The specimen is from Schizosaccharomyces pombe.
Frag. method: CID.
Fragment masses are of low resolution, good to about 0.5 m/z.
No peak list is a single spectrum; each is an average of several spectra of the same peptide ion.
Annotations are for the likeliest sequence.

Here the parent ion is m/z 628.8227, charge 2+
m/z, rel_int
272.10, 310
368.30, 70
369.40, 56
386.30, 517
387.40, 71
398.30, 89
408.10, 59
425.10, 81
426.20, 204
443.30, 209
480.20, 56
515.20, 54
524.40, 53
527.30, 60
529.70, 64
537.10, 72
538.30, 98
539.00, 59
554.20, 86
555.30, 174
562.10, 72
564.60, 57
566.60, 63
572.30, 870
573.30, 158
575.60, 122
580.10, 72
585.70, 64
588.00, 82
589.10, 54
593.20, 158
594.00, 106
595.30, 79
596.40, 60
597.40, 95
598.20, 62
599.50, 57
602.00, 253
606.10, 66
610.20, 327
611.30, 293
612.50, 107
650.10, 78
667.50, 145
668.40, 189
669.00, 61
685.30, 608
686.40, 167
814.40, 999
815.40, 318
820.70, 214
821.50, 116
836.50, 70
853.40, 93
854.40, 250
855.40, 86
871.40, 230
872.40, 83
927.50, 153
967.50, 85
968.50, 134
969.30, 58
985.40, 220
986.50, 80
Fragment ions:
272.10,y2+
386.30,y3+
814.40,y6+
927.50,y7+
593.20,y10++
443.30,b5+
871.40,b8+
985.40,b9+
368.30,y3-H2O+
425.10,b5-H2O+
426.20,b5-NH3+
853.40,b8-H2O+
854.40,b8-NH3+
967.50,b9-H2O+
968.50,b9-NH3+
554.20,b6-H2O+ or y4-H2O+
555.30,b6-NH3+ or y4-NH3+
572.30,y4+ or b6+
668.40,b7-NH3+ or y5-NH3+
685.30,y5+ or b7+
387.40,y3+ M+1
815.40,y6+ M+1
855.40,b8-NH3+ M+1
872.40,b8+ M+1
986.50,b9+ M+1
Matches:
  ASGNIEIWNPR (99%)
PTMs: none | Formula: C55H85N17O17 | Calculated mass: 1255.6309 Da | Intensity explained: 62% | Bond coverage: 5 of 10 | Species: Schizosaccharomyces pombe | Order not shown by the fragments: S2-N4, E6-W8, P10-R11